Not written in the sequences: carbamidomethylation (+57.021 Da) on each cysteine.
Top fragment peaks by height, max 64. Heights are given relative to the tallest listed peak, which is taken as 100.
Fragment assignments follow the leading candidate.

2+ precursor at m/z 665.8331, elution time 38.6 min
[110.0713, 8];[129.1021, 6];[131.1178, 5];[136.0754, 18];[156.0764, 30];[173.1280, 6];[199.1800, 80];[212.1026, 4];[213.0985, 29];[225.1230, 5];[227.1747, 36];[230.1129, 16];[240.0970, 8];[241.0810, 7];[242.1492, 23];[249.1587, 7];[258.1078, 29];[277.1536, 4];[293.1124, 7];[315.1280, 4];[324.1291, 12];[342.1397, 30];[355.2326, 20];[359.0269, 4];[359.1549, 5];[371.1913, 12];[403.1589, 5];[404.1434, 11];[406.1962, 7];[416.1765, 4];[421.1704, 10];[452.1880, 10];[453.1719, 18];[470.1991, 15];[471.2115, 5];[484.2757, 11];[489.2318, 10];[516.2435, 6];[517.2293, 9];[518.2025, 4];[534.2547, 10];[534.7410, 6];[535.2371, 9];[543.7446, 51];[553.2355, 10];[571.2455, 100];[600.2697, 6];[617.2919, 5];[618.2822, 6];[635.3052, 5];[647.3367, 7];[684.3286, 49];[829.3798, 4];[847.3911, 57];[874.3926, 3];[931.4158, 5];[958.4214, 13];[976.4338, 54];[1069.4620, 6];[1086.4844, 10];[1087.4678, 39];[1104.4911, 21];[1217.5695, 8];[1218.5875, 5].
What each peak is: {"571.2455": "y(5)", "199.1800": "a(2)", "847.3911": "y(7)", "976.4338": "y(8)", "543.7446": "y(9)-H2O++", "684.3286": "y(6)", "1087.4678": "y(9)-NH3", "227.1747": "b(2)", "156.0764": "y(1)", "342.1397": "y(3)", "258.1078": "int. QE", "213.0985": "y(2)", "242.1492": "int. LQ", "1104.4911": "y(9)", "355.2326": "b(3)", "136.0754": "immonium Y", "453.1719": "y(4)-NH3", "230.1129": "int. TQ", "470.1991": "y(4)", "958.4214": "y(8)-H2O", "324.1291": "y(3)-H2O", "371.1913": "int. LQE", "484.2757": "b(4)", "421.1704": "int. QEY", "1086.4844": "y(9)-H2O", "553.2355": "y(5)-H2O", "534.2547": "int. LQEY", "452.1880": "y(4)-H2O", "110.0713": "immonium H", "240.0970": "int. QE-H2O", "1217.5695": "y(10)", "406.1962": "int. EYI", "293.1124": "int. EY", "647.3367": "b(5)", "249.1587": "int. YI-CO", "359.1549": "int. TQE", "403.1589": "int. QEY-H2O", "416.1765": "int. TQEG", "212.1026": "int. TQ-H2O", "315.1280": "int. QEG", "829.3798": "y(7)-H2O", "277.1536": "int. YI"}
Proposed sequence: ILQEYITQEGH, probability 0.99
PTMs: none
Formula: C59H91N15O20
Mass error: -3.6 ppm
Intensity explained: 87%
Protein match: AP-1 complex subunit mu-1 (AP1M1, Q9BXS5)
Location: 130-140
Precursor neutral mass: 1329.652 Da
Order not fixed by the main ion series: none

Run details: The origin of the sample is Homo sapiens. Fragmentation method: HCD.